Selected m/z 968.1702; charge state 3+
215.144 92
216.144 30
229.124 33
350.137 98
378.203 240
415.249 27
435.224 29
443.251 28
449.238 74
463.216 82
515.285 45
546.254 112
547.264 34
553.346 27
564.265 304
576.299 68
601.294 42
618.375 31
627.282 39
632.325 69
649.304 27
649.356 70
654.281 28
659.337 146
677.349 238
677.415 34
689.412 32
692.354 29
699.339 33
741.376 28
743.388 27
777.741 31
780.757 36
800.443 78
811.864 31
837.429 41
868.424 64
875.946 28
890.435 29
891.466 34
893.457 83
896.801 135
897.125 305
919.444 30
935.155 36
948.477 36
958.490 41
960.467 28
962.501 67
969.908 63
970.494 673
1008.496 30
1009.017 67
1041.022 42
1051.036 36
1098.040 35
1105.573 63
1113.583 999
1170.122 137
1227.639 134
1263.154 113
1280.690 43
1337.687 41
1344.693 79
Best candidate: TLYADLPLTEGEAHIVDFDLATLKEK, probability 0.90
Modifications: none
Cleavages seen: 8 of 25
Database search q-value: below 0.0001
Matched peaks: 378.20 -> b3+, 449.24 -> b4+, 463.22 -> int LYAD, 546.25 -> b5-H2O+, 564.27 -> b5+, 618.38 -> y5+, 649.36 -> a6+, 659.34 -> b6-H2O+, 677.35 -> b6+, 689.41 -> y6+, 800.44 -> y14++, 962.50 -> precursor-NH3+++, 1113.58 -> y20++, 1170.12 -> y21++, 1227.64 -> y22++, 1263.15 -> y23++, 1344.69 -> y24++

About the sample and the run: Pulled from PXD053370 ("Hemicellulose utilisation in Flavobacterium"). Sample source (organism): Flavobacterium sp. F52. Sample details: strain: DSM2064 (UW101); material: whole cells; medium: minimal A medium with glucose. For digestion, trypsin was used. The spectra were recorded on Orbitrap Fusion.